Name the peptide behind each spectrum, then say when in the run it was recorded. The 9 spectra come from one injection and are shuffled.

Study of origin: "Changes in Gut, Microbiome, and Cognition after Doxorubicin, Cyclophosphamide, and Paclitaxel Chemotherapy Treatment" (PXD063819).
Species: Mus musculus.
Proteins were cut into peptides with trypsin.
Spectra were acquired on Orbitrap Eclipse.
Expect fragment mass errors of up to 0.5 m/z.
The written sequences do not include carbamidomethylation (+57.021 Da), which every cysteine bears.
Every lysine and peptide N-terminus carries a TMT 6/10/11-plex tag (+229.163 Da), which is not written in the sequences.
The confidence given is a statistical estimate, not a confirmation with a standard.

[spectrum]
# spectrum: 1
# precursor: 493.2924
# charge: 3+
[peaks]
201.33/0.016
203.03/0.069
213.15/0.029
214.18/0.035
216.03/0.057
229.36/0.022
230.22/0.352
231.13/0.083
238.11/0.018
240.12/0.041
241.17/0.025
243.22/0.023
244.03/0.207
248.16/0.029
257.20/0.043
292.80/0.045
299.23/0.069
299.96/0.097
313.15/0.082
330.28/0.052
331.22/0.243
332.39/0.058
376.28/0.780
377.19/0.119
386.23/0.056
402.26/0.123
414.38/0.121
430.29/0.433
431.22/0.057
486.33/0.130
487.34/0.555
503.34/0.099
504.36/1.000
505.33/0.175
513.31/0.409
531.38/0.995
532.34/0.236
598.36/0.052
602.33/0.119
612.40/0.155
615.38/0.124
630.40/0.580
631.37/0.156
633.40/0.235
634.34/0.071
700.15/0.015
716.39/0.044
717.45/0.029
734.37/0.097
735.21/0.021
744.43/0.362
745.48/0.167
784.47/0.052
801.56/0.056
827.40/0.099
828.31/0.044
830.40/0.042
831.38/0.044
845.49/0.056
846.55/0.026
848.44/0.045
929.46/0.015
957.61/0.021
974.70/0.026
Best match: TVTVNTEQK (confidence 99%)
Fragment annotation: y2 at 504.36, b3 at 531.38, y1 at 376.28, b4 at 630.40, b2 at 430.29, b3-H2O at 513.31, b5 at 744.43, b1 at 331.22, b3 isotope at 532.34, y3 at 633.40, y2 isotope at 505.33, b5 isotope at 745.48, b4 isotope at 631.37, b4-H2O at 612.40, y2-H2O at 486.33, y3-H2O at 615.38, a2 at 402.26, b6-H2O(2+) at 414.38, y1 isotope at 377.19, a3 at 503.34, y4 at 734.37, y3 isotope at 634.34, b2 isotope at 431.22, b6 at 845.49, y5 at 848.44, b6 isotope at 846.55, y4 isotope at 735.21
tR = 19.7 min

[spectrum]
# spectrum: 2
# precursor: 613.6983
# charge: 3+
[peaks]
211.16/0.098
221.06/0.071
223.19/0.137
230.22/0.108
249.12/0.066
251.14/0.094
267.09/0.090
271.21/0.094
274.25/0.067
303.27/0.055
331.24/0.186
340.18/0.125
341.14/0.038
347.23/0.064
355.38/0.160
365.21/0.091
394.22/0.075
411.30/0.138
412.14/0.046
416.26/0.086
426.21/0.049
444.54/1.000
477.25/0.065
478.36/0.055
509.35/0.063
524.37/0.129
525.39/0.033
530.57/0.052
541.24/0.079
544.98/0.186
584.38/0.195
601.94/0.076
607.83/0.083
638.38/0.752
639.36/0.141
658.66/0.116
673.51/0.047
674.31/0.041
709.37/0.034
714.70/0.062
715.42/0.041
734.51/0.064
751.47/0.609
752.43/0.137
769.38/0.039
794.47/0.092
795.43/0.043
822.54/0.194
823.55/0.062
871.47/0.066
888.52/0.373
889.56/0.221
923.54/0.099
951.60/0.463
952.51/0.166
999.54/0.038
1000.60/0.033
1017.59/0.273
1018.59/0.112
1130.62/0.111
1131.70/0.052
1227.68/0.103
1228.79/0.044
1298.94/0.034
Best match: TLPAPLEHINLHVR (confidence 99%)
Fragment annotation: y7(2+) at 444.54, y5 at 638.38, y6 at 751.47, b7 at 951.60, y7 at 888.52, y8 at 1017.59, y7 isotope at 889.56, a4 at 584.38, b6 at 822.54, b8(2+) at 544.98, b1 at 331.24, b7 isotope at 952.51, b5(2+) at 355.38, y5 isotope at 639.36, y3 at 411.30, y6 isotope at 752.43, y4 at 524.37, y8(3+) at 340.18, b10(2+) at 658.66, y8 isotope at 1018.59, y9 at 1130.62, y10 at 1227.68, b3(2+) at 271.21, a2 at 416.26, prec-H2O(3+) at 607.83, b3 at 541.24, y3-NH3 at 394.22, y2 at 274.25, y7-NH3 at 871.47, y6-NH3 at 734.51, y8(2+) at 509.35, b6 isotope at 823.55, a1 at 303.27, y9 isotope at 1131.70, b2-H2O at 426.21, y3 isotope at 412.14, y10 isotope at 1228.79, b11(2+) at 715.42, y8-H2O at 999.54, b5 at 709.37, y4 isotope at 525.39
tR = 37.7 min

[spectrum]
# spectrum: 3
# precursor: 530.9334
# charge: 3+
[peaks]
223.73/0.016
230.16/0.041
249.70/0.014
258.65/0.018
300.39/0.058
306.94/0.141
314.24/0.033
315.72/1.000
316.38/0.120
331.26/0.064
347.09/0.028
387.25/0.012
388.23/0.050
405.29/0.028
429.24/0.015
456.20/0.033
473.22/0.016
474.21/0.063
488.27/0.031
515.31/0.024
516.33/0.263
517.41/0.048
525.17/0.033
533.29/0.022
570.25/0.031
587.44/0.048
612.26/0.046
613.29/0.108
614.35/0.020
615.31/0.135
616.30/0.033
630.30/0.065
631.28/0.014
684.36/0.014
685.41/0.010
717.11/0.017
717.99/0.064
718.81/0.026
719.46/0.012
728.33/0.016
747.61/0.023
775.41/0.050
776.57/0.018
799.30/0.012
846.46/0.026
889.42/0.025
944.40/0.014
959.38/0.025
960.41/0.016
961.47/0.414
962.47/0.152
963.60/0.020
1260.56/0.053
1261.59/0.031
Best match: GTQVCADPSDRR (confidence 99%)
Fragment annotation: y5(2+) at 315.72, b7 at 961.47, b3 at 516.33, b7 isotope at 962.47, b4 at 615.31, y5-NH3 at 613.29, y5 at 630.30, y2 at 331.26, b10 at 1260.56, b2 at 388.23, b5 at 775.41, b3 isotope at 517.41, y5-H2O at 612.26, b4 isotope at 616.30, y2-NH3 at 314.24, a3 at 488.27, b10 isotope at 1261.59, b6 at 846.46, y8-NH3 at 959.38, y4-H2O at 515.31, y4 at 533.29, y5-NH3 isotope at 614.35, b5 isotope at 776.57, y8-NH3 isotope at 960.41, y5 isotope at 631.28
tR = 10.4 min

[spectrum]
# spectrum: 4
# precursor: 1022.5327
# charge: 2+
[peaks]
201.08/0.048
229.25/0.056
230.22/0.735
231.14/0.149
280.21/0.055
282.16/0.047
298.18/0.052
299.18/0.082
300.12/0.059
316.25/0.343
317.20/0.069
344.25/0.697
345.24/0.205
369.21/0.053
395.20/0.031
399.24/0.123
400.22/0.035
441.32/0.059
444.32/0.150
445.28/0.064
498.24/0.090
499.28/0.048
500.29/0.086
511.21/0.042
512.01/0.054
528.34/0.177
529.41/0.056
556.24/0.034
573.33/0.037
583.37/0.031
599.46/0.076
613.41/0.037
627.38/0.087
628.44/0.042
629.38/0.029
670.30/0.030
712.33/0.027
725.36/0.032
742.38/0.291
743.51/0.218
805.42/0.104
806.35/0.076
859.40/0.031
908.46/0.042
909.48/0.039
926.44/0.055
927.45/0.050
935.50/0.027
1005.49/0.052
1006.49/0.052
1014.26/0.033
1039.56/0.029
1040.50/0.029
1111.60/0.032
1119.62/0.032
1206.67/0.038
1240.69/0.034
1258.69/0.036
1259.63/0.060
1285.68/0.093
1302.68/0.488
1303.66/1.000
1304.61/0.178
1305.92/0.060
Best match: NPSVDPSLAEMTEVAVR (confidence 99%)
Fragment annotation: b1 at 344.25, y12 at 1302.68, a1 at 316.25, b5 at 742.38, y3 at 345.24, b3 at 528.34, y4 at 444.32, y7 at 805.42, y12-NH3 at 1285.68, b4 at 627.38, a3 at 500.29, a4 at 599.46, b2 at 441.32, b3 isotope at 529.41, b7 at 926.44, y9 at 1005.49, b3-NH3 at 511.21, b7-H2O at 908.46, b4 isotope at 628.44, y5 at 573.33, y5-NH3 at 556.24, b5-NH3 at 725.36, b8 at 1039.56
tR = 45.8 min

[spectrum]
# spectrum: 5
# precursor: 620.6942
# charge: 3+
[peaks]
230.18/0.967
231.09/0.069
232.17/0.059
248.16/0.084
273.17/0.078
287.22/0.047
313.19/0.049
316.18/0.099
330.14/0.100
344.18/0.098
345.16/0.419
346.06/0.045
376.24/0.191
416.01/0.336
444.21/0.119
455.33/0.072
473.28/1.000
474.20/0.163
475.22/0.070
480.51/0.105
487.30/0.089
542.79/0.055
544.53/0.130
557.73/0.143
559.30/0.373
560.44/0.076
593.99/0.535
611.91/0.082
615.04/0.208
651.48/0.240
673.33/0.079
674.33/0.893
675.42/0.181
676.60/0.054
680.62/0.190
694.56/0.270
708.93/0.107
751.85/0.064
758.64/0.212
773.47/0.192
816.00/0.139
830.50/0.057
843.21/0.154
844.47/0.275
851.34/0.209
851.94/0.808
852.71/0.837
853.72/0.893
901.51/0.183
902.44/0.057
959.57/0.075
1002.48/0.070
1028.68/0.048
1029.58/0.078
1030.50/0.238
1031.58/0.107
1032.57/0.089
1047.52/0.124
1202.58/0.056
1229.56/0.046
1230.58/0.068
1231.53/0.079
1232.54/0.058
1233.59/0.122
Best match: DVDDVQEKPK (confidence 99%)
Fragment annotation: y2 at 473.28, b4 at 674.33, y6(2+) at 593.99, b1 at 345.16, b3 at 559.30, y3(2+) at 416.01, b8(2+) at 694.56, y7(2+) at 651.48, b7 at 1030.50, y9(2+) at 758.64, prec-H2O(3+) at 615.04, b5 at 773.47, y1 at 376.24, b6 at 901.51, b4 isotope at 675.42, y2 isotope at 474.20, y5(2+) at 544.53, b2 at 444.21, y8(2+) at 708.93, b7 isotope at 1031.58, y4(2+) at 480.51, b3 isotope at 560.44, y4 at 959.57, y2-H2O at 455.33, y3 at 830.50, b6 isotope at 902.44
tR = 20.9 min

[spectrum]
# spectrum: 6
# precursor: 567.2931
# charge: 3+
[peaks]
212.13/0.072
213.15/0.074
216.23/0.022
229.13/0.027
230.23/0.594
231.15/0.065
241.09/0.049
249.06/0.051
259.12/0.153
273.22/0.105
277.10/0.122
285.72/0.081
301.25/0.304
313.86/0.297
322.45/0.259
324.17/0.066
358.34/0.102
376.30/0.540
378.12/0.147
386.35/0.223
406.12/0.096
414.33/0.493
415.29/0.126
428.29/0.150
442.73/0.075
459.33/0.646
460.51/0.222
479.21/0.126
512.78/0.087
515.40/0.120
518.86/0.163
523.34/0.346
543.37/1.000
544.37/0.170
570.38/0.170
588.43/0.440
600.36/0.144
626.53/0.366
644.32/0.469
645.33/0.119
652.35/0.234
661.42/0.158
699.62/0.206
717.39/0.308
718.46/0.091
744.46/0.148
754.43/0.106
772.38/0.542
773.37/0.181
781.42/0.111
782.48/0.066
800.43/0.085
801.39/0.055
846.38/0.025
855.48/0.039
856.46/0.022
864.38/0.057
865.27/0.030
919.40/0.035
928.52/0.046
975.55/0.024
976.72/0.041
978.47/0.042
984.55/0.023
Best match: ALETQM[Oxidation]EEM[Oxidation]K (confidence 99%)
Fragment annotation: b3 at 543.37, b5 at 772.38, y1 at 376.30, b2 at 414.33, y2 at 523.34, b1 at 301.25, y3 at 652.35, a2 at 386.35, b5 isotope at 773.37, b3 isotope at 544.37, y7-H2O(2+) at 570.38, b2 isotope at 415.29, a3 at 515.40, y4 at 781.42, b5-H2O at 754.43, a1 at 273.22, y1-H2O at 358.34, y4 isotope at 782.48, y5 at 928.52, b6 at 919.40
tR = 19.2 min

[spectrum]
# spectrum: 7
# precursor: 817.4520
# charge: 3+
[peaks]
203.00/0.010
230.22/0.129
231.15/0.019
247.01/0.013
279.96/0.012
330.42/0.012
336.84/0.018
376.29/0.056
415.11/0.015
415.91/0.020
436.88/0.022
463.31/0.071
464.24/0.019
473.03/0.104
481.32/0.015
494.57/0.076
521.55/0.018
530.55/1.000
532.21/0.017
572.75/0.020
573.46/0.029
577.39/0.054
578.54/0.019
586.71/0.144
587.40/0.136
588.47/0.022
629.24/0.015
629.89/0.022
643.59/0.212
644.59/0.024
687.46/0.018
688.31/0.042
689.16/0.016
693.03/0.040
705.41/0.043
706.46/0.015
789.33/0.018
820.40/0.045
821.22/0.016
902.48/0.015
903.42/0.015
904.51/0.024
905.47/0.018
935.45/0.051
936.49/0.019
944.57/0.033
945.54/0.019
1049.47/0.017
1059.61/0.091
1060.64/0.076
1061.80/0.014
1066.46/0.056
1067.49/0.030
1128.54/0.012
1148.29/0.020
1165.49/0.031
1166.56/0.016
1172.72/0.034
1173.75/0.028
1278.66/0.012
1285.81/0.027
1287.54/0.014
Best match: KLEDDILVMDDQNSK (confidence 99%)
Fragment annotation: b5(2+) at 530.55, b7(2+) at 643.59, b6(2+) at 586.71, b1 at 587.40, b4(2+) at 473.03, b5 at 1059.61, b5 isotope at 1060.64, y2 at 463.31, y1 at 376.29, y7 at 1066.46, y3 at 577.39, y6 at 935.45, y5 at 820.40, y4 at 705.41, b8(2+) at 693.03, b6 at 1172.72, b4 at 944.57, y8 at 1165.49, y7 isotope at 1067.49, b6 isotope at 1173.75, b7 at 1285.81, b1 isotope at 588.47, y2 isotope at 464.24, y6 isotope at 936.49, b4 isotope at 945.54, y3 isotope at 578.54, y8 isotope at 1166.56, y5 isotope at 821.22, y4 isotope at 706.46, y9 at 1278.66
tR = 43.1 min

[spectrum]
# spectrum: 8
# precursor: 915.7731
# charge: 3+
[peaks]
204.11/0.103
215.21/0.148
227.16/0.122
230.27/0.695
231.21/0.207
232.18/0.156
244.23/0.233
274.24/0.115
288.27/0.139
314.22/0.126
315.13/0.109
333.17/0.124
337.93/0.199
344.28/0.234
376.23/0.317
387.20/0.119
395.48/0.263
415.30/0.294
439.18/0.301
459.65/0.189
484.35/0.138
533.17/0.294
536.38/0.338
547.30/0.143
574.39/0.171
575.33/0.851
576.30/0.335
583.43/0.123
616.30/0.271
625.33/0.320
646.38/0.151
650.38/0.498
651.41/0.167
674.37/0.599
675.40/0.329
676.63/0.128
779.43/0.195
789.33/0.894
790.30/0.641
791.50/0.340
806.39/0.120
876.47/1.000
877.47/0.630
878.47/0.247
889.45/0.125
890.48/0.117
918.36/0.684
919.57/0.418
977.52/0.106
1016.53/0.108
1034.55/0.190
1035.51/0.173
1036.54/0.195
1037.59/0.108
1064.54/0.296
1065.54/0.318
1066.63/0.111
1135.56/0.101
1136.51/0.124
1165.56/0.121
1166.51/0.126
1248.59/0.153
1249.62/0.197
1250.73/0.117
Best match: NACVDQFTTLCATGTPENCK (confidence 99%)
Fragment annotation: y5 at 876.47, b5 at 789.33, b3 at 575.33, y5 isotope at 877.47, b4 at 674.37, y3 at 650.38, y2 at 536.38, b3 isotope at 576.30, b4 isotope at 675.40, y1 at 376.23, b7 at 1064.54, b2 at 415.30, b1 at 344.28, b9-NH3 at 1249.62, y4 at 779.43, y16(2+) or a7 at 1036.54, y7 at 1034.55, y3 isotope at 651.41, b9-H2O at 1248.59, a4 at 646.38, a3 at 547.30, y18(2+) at 1166.51, a6 at 889.45, b8 at 1165.56, a2 at 387.20, b9-NH3 isotope at 1250.73, y7-H2O at 1016.53, y6 at 977.52, y8 at 1135.56
tR = 38.0 min

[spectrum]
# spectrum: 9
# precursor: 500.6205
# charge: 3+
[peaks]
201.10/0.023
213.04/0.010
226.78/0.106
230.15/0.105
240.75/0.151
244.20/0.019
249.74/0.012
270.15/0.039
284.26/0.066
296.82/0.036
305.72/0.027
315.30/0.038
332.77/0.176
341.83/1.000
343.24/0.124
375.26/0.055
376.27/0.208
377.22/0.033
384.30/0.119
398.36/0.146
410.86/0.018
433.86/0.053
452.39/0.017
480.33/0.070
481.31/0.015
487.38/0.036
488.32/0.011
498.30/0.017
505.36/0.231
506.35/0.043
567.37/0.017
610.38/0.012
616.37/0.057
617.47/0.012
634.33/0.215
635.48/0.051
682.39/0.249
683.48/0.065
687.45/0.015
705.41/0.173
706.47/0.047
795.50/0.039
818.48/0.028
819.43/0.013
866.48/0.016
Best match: IHSDLAEEK (confidence 99%)
Fragment annotation: b4(2+) at 341.83, b4 at 682.39, y2 at 505.36, y3 at 634.33, y1 at 376.27, b4-H2O(2+) at 332.77, y4 at 705.41, b2(2+) at 240.75, b5(2+) at 398.36, b1 at 343.24, b2 at 480.33, b3(2+) at 284.26, b4 isotope at 683.48, y3-H2O at 616.37, b6(2+) at 433.86, y3 isotope at 635.48, y4 isotope at 706.47, y2 isotope at 506.35, b5 at 795.50, a1 at 315.30, y2-H2O at 487.38, y1 isotope at 377.22, y5 at 818.48, b3 at 567.37, b6 at 866.48, b2 isotope at 481.31, y5 isotope at 819.43, y3-H2O isotope at 617.47, y2-H2O isotope at 488.32
tR = 20.9 min